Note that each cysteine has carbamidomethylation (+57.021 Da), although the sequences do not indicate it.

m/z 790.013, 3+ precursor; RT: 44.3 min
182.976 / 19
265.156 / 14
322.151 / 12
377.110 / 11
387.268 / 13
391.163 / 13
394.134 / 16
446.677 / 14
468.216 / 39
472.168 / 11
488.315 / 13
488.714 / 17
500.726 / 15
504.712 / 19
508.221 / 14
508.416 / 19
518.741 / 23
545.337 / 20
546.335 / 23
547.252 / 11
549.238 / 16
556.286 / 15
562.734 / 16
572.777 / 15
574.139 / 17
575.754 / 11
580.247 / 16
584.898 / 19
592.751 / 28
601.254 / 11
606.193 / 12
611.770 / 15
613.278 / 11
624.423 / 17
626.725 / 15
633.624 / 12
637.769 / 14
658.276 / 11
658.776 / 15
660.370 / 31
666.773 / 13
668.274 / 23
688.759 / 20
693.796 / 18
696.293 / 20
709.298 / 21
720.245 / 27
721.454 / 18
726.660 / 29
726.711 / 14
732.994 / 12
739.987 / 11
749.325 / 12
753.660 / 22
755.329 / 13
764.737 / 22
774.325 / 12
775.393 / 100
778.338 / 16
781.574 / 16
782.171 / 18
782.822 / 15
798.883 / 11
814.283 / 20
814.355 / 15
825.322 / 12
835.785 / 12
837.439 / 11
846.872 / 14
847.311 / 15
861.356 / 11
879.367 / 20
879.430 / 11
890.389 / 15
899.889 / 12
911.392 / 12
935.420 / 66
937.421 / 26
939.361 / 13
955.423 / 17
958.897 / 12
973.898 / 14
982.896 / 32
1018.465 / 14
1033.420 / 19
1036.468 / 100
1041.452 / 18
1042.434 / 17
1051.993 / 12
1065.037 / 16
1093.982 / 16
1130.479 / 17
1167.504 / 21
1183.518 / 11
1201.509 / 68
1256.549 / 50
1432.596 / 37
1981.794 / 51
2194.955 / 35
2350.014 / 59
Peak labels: y3 at 387.268, y4 at 488.315, y5 at 545.337, y6 at 660.370, y7 at 775.393, y8 at 935.420, y8^2+ at 468.216, y9 at 1036.468, y9^2+ at 518.741, y10 at 1167.504, y14^2+ at 778.338, y15^2+ at 846.872, y16^2+ at 911.392, b5 at 547.252, b10 at 1130.479, b11 at 1201.509, b11^2+ at 601.254, b12^2+ at 666.773, b18 at 1981.794, y9-H2O at 1018.465, y10-NH3^2+ at 575.754, y17-NH3^2+ at 982.896, b6-H2O at 658.276, b11-H2O at 1183.518, internal TCD at 377.110, internal TSAM at 391.163
Best match: SSLVCEHETSAMTCDDGTVIR (confidence 99%)
Mods: only the fixed ones | Calculated monoisotopic mass: 2367.0141 Da | Cleavages seen: 12 of 20 | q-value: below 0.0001 | Observed mass: 2367.017 Da | Stretches of unproven order: S1-C5, E8-S10, V19-R21

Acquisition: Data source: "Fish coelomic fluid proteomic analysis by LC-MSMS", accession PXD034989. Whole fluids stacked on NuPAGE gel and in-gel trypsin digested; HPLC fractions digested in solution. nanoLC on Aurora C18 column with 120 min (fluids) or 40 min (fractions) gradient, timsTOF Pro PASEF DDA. Digestion protease: trypsin. The peptides were measured on timsTOF Pro.